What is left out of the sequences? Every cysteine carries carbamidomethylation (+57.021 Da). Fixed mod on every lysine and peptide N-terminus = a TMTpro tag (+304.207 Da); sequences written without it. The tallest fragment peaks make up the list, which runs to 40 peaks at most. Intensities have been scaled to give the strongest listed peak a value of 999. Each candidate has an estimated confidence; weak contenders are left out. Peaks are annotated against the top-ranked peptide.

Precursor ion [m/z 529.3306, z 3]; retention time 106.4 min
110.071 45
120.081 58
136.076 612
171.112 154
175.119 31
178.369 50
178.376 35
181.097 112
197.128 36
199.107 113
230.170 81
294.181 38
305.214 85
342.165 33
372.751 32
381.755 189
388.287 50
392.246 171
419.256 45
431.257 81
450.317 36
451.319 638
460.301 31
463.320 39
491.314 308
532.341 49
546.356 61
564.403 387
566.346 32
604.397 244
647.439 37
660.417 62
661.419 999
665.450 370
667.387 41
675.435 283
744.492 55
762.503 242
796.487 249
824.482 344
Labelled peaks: [(451.319, "y1 +K"), (564.403, "y2 +L"), (665.450, "y3 +T"), (762.503, "y4 +P"), (381.755, "y4^2+"), (392.246, "b1 +S"), (491.314, "b2 +V"), (604.397, "b3 +L"), (661.419, "b4 +G"), (824.482, "b5 +Y"), (647.439, "y3-H2O"), (744.492, "y4-H2O"), (372.751, "y4-H2O^2+"), (463.320, "a2"), (796.487, "a5"), (171.112, "LG internal"), (181.097, "PT-H2O internal"), (199.107, "PT internal"), (136.076, "immonium Y"), (305.214, "tag ion")]
Assignment: SVLGYPTLK - 0.99
Molecular formula: C62[13C]14H126N12[15N]4O19; Calculated mass: 1584.9736 Da; Precursor error: -2.3 ppm; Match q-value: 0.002; Species: Mus musculus; Measured neutral mass: 1584.970 Da; Specificity: one end was not made by the enzyme

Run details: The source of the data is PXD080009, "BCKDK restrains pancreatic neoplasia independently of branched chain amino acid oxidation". Species: Mus musculus. Mouse pancreas tissue from a KRAS G12D PanIN model was analysed to study the role of BCKDK and BCKDH complex loss in pancreatic neoplasia. Phosphopeptides were enriched and quantified with TMT 16-plex labelling. Cleaved with trypsin. Spectra were acquired by HCD fragmentation; the instrument was Orbitrap Fusion Lumos.